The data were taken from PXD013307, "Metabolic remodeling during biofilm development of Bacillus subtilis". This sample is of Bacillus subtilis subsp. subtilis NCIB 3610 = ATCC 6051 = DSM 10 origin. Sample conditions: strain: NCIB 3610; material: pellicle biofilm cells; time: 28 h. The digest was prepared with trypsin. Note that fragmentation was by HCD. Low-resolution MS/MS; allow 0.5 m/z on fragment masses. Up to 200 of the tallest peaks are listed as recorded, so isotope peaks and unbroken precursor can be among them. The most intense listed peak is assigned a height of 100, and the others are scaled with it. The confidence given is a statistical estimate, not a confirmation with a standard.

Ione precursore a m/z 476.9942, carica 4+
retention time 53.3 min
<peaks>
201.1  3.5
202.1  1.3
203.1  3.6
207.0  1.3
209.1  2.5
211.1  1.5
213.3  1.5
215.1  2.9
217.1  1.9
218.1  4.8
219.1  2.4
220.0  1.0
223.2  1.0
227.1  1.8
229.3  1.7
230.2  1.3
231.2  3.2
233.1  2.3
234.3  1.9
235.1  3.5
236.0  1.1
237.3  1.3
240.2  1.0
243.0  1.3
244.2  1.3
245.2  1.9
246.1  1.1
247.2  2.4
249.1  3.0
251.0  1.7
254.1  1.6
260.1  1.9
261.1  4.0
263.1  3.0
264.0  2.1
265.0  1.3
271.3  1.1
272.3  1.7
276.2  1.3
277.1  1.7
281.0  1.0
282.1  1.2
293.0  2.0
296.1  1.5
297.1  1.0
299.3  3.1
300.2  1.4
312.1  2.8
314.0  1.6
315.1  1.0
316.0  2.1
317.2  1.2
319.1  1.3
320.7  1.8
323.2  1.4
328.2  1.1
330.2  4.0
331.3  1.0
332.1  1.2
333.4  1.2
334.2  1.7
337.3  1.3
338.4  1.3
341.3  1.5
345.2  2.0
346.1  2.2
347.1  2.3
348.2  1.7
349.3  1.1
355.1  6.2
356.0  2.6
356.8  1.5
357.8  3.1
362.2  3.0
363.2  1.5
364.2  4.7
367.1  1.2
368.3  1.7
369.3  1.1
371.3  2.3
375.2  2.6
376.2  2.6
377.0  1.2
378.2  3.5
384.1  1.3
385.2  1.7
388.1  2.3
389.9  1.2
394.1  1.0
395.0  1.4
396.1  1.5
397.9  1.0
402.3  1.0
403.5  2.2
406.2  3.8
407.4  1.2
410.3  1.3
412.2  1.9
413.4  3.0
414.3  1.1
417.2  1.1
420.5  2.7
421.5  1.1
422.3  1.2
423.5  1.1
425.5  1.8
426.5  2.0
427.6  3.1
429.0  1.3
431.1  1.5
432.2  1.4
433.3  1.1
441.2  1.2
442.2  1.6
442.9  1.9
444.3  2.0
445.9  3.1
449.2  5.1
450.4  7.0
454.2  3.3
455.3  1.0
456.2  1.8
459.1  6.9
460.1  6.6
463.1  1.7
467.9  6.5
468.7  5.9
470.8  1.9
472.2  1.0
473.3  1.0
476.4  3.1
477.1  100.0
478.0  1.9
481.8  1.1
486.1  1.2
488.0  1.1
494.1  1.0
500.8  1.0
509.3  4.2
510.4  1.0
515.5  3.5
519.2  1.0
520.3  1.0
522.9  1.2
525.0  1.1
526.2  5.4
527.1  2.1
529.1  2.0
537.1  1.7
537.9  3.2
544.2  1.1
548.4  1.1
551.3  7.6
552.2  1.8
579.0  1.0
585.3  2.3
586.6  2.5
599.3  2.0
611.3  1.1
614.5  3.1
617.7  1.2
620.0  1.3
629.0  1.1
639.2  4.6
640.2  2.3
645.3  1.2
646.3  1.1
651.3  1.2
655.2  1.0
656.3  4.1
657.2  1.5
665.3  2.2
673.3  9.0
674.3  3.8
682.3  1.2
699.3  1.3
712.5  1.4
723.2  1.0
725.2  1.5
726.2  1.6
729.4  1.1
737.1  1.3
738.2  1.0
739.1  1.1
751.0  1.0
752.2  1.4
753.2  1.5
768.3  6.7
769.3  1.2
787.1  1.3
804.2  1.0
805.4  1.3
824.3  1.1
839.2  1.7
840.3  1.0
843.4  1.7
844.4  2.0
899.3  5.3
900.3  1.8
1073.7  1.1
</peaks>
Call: KAVLNFMAMMENAVHAK [99%]
Mods: none
Elemental formula: C83H137N23O22S3
Calculated monoisotopic mass: 1903.9471 Da
Mass error: +0.3 ppm
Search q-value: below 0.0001
Assigned peaks: y2 at 218.1, y3 at 355.1, b4 at 412.2, y8++ at 450.4, y4 at 454.2, y4 13C at 455.3, b5 at 526.2, b5 13C at 527.1, y10++ at 551.3, y6 at 639.2, y6 13C at 640.2, b6 at 673.3, b6 13C at 674.3, b13++ at 726.2, y7 at 768.3, y7 13C at 769.3, y8 at 899.3, y8 13C at 900.3